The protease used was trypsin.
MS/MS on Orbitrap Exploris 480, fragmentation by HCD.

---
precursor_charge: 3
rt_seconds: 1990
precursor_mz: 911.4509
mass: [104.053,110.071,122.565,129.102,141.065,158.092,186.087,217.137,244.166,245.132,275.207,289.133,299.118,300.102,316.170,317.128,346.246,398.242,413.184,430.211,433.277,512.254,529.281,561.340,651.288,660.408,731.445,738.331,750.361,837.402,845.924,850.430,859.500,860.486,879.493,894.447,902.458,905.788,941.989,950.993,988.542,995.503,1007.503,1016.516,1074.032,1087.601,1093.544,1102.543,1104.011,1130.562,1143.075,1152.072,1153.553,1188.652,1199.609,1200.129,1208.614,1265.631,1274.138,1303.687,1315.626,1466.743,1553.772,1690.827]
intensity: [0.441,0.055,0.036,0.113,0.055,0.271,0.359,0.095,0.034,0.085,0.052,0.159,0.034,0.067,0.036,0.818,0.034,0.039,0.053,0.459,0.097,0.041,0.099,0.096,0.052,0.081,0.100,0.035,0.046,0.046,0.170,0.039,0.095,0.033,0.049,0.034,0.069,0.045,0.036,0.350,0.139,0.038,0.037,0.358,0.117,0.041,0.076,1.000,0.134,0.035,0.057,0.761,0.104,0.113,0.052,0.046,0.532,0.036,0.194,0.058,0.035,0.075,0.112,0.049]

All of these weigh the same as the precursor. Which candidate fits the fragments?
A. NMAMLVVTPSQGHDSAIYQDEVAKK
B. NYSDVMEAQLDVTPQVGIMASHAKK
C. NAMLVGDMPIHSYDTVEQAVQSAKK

Answer: C
In terms of matched b and y ions, the counts are 5 for A, 2 for B and 27 for C.

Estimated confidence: 99%
Peak annotations:
104.05: immonium M
110.07: immonium H
129.10: y1-H2O
158.09: a2
186.09: b2
217.14: internal ML-CO
245.13: internal ML
275.21: y2
289.13: a3
299.12: b3-H2O
300.10: b3-NH3
316.17: internal AML
317.13: b3
346.25: y3
413.18: b4-NH3
430.21: b4
433.28: y4
512.25: b5-NH3
529.28: b5
561.34: y5
660.41: y6
731.45: y7
837.40: y15-NH3 2+
845.92: y15 2+
859.50: y8
902.46: y16 2+
941.99: y17-H2O 2+
950.99: y17 2+
988.54: y9
1007.50: y18-H2O 2+
1016.52: y18 2+
1074.03: y19 2+
1087.60: y10
1093.54: y20-H2O 2+
1102.54: y20 2+
1143.08: y21-H2O 2+
1152.07: y21 2+
1188.65: y11
1199.61: y22-H2O 2+
1208.61: y22 2+
1265.63: y23-NH3 2+
1274.14: y23 2+
1303.69: y12
1466.74: y13
1553.77: y14
1690.83: y15